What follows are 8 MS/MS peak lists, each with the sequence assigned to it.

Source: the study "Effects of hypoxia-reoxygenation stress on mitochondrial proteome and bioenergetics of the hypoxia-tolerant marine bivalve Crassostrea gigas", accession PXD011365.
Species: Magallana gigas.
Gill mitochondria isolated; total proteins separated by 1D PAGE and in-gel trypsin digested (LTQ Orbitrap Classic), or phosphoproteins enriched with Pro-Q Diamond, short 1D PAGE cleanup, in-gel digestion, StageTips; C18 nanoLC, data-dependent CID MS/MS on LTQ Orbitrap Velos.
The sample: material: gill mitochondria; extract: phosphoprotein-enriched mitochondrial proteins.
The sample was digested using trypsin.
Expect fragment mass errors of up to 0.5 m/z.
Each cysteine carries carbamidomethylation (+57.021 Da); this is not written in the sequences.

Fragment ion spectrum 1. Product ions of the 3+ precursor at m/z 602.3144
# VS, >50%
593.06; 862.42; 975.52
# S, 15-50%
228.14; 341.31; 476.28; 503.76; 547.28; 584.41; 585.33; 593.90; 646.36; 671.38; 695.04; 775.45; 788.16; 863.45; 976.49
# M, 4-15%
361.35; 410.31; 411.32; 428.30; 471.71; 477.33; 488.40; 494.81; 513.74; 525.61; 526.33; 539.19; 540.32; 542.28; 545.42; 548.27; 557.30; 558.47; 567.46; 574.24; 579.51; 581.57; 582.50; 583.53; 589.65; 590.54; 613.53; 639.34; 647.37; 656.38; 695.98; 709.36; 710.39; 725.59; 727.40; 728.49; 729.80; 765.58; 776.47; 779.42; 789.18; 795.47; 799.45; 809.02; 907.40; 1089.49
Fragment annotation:
y6	574.24
y7	671.38
y8	799.45
y11 2+	513.74
y15 2+	729.80
y16 2+	795.47
b7	779.42
b9	907.40
b10 2+	503.76
b14 2+	709.36
y5-NH3	428.30
y6-NH3	557.30
b10-H2O 2+	494.81
y6-NH3 isotope	558.47
Call: NTMSVFVAGVQPEGIAGK, highly likely
Mods: none | Molecular formula: C79H129N21O25S | Bonds covered: 8 of 17

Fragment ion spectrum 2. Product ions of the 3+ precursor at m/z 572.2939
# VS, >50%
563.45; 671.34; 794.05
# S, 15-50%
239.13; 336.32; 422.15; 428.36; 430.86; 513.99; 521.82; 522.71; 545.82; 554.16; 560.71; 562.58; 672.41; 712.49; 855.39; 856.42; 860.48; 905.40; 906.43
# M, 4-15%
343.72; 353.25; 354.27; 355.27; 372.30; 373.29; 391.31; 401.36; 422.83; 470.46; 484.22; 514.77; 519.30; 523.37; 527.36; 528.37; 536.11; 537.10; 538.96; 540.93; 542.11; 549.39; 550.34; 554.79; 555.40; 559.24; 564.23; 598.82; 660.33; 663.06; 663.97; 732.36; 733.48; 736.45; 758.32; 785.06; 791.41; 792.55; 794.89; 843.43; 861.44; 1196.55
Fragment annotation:
y3	372.30
y6	671.34
y6 2+	336.32
y7	758.32
y8	855.39
y8 2+	428.36
y10 2+	550.34
y11	1196.55
y11 2+	598.82
y12 2+	663.06
y13 2+	712.49
y14 2+	794.05
b3	391.31
b4	519.30
b7	860.48
b7 2+	430.86
b9 2+	522.71
b13 2+	736.45
b7-NH3	843.43
b9-H2O 2+	513.99
b10-H2O 2+	562.58
b14 2+ or y14-H2O 2+	785.06
y8 isotope	856.42
b7 isotope	861.44
Call: KYVKPEDPSPSDQPK, almost certain
Mods: none | Molecular formula: C76H119N19O26 | Bonds covered: 10 of 14

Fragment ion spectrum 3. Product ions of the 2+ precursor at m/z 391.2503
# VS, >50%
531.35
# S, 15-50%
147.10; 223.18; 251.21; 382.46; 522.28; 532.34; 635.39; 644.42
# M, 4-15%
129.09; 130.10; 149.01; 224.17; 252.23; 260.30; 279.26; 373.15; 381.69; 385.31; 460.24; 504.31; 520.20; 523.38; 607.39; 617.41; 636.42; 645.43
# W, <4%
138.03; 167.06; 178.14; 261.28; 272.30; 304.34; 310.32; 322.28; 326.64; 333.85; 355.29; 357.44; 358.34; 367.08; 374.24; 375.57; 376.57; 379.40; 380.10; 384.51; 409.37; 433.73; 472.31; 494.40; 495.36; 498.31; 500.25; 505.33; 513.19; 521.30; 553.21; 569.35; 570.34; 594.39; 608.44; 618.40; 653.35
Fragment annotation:
y1	147.10
y2	260.30
y4	460.24
y5	531.35
y6	644.42
b2	251.21
b5	522.28
b6	635.39
y1-H2O	129.09
y1-NH3	130.10
y3-H2O	355.29
b5-H2O	504.31
b6-H2O	617.41
a2	223.18
prec-H2O 2+	382.46
b5-H2O isotope	505.33
b5 isotope	523.38
y5 isotope	532.34
b6-H2O isotope	618.40
b6 isotope	636.42
y6 isotope	645.43
Call: HIASLIK, almost certain
Mods: none | Molecular formula: C36H64N10O9 | Bonds covered: 5 of 6

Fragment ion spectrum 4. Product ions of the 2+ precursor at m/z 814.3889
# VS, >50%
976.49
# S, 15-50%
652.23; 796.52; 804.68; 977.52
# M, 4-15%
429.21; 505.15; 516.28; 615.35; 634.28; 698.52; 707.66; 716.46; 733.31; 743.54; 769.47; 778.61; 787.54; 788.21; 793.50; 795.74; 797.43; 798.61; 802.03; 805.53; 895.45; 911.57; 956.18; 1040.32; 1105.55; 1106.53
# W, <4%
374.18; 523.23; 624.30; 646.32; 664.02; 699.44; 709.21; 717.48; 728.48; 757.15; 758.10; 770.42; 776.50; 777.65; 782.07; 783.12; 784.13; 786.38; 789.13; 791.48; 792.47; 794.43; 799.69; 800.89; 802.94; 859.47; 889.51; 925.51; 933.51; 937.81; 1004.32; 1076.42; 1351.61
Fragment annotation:
y5	516.28
y6	615.35
y7	716.46
y9	976.49
y10	1105.55
y12	1351.61
b4	523.23
b5	652.23
y7-H2O	698.52
b3-H2O	374.18
b4-H2O	505.15
b5-H2O	634.28
a5	624.30
y7 isotope	717.48
y9 isotope	977.52
y10 isotope	1106.53
Call: EFDMEPYTVQGLAK, highly likely
Mods: none | Molecular formula: C73H110N16O24S | Bonds covered: 6 of 13

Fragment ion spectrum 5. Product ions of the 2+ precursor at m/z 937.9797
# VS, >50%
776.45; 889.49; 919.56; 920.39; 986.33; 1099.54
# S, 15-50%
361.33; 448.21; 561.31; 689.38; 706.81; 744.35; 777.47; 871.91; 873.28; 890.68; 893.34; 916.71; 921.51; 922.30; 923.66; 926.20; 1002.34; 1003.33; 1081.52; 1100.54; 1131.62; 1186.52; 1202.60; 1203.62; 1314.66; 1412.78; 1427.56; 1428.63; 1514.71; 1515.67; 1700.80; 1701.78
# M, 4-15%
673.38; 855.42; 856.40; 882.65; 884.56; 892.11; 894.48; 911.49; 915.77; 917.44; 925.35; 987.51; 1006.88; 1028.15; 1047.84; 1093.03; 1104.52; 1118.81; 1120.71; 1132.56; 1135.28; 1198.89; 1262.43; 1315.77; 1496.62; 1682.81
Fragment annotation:
y3	361.33
y4	448.21
y5	561.31
y6	689.38
y7	776.45
y8	889.49
y10	1131.62
y11	1202.60
y12	1315.77
y13	1412.78
y13 2+	706.81
b6	673.38
b7	744.35
b8	873.28
b9	986.33
b10	1099.54
b11	1186.52
b12	1314.66
b13	1427.56
b14	1514.71
b16	1700.80
b8-H2O	855.42
b10-H2O	1081.52
b14-H2O	1496.62
b16-H2O	1682.81
y7 isotope	777.47
y8 isotope	890.68
b9 isotope	987.51
b10 isotope	1100.54
y10 isotope	1132.56
y11 isotope	1203.62
b13 isotope	1428.63
b14 isotope	1515.67
b16 isotope	1701.78
Call: DTMDPIAELLSQLSSVR, almost certain
Mods: none | Molecular formula: C79H135N21O29S | Bonds covered: 12 of 16

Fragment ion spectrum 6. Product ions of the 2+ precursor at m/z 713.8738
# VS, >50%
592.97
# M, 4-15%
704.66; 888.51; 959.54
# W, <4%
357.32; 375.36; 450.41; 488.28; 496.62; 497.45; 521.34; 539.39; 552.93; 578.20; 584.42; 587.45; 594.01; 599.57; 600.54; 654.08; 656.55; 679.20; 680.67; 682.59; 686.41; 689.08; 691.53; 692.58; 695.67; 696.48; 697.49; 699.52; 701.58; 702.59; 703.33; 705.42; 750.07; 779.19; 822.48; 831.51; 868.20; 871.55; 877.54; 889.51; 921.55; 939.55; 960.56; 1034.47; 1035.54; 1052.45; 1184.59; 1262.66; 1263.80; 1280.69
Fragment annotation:
y3	375.36
y4	488.28
y8	888.51
y9	959.54
y11 2+	592.97
b5-H2O	521.34
b10-H2O	1034.47
prec-H2O 2+	704.66
y8 isotope	889.51
y9 isotope	960.56
Call: ELPQAGDEVIEVK, almost certain
Mods: none | Molecular formula: C62H103N15O23 | Bonds covered: 5 of 12

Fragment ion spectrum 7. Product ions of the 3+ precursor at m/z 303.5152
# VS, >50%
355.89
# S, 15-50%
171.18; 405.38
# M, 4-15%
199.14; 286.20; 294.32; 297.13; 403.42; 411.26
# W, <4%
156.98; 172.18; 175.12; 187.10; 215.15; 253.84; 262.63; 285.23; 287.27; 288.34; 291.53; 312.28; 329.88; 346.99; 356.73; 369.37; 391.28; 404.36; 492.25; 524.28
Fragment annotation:
y1	175.12
y2	312.28
y3	411.26
y4 2+	262.63
y6 2+	355.89
y7 2+	405.38
b2	199.14
a2	171.18
a3	286.20
Call: VVDALVHR, almost certain
Mods: none | Molecular formula: C40H69N13O11 | Bonds covered: 6 of 7

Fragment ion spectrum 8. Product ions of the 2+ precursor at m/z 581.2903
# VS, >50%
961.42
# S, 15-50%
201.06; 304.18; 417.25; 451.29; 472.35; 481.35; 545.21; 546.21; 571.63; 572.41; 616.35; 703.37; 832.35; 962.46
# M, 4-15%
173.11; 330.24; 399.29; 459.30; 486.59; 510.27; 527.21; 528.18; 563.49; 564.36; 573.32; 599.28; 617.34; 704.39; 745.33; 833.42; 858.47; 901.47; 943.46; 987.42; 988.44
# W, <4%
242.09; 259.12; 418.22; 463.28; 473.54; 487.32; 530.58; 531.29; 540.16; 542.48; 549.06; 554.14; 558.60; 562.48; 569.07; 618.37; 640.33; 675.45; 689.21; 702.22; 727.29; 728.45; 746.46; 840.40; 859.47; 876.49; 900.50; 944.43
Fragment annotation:
y2	304.18
y3	417.25
y4	545.21
y5	616.35
y6	703.37
y7	832.35
y8	961.42
y8 2+	481.35
b2	201.06
b3	330.24
b4	459.30
b7	745.33
b8	858.47
b9	987.42
y3-H2O	399.29
y4-H2O	527.21
y8-H2O	943.46
y8-H2O 2+	472.35
b5-H2O	528.18
b7-H2O	727.29
b8-H2O	840.40
a2	173.11
prec-H2O 2+	572.41
y3 isotope	418.22
y6 isotope	704.39
b7 isotope	746.46
y7 isotope	833.42
b8 isotope	859.47
y8 isotope	962.46
b9 isotope	988.44
Call: TVEESAQIER, almost certain
Mods: none | Molecular formula: C47H80N14O20 | Bonds covered: 8 of 9